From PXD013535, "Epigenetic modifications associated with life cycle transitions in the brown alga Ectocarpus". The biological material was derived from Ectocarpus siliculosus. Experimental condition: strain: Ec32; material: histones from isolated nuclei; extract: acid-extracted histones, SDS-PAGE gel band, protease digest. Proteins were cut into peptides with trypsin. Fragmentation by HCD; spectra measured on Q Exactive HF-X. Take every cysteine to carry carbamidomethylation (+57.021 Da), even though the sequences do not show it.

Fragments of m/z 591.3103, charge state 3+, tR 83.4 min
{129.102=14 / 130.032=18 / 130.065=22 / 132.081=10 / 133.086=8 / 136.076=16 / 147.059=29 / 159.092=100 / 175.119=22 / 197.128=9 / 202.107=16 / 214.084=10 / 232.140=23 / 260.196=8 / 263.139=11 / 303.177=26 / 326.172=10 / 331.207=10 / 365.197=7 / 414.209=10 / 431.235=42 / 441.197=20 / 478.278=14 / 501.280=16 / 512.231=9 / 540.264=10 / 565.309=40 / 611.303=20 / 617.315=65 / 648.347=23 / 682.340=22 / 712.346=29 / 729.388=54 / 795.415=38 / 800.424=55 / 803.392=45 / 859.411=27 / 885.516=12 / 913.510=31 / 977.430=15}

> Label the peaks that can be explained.
y1 (175.119) | y2 (232.140) | y3 (331.207) | y4 (478.278) | y5 (565.309) | y6 (712.346) | y7 (859.411) | b5 (501.280) | b7 (729.388) | b7(2+) (365.197) | b8 (800.424) | b9 (913.510) | y6-CH4SO (648.347) | y7-CH4SO (795.415) | a9 (885.516)

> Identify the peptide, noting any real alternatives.
- RTAATLDALFM[+15.9949]SFVGR	99%

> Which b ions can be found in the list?
b5, b7, b8 and b9.

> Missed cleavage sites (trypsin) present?
1, after R1.

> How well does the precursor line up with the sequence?
Error in ppm: +0.2 (calculated m/z 591.3102).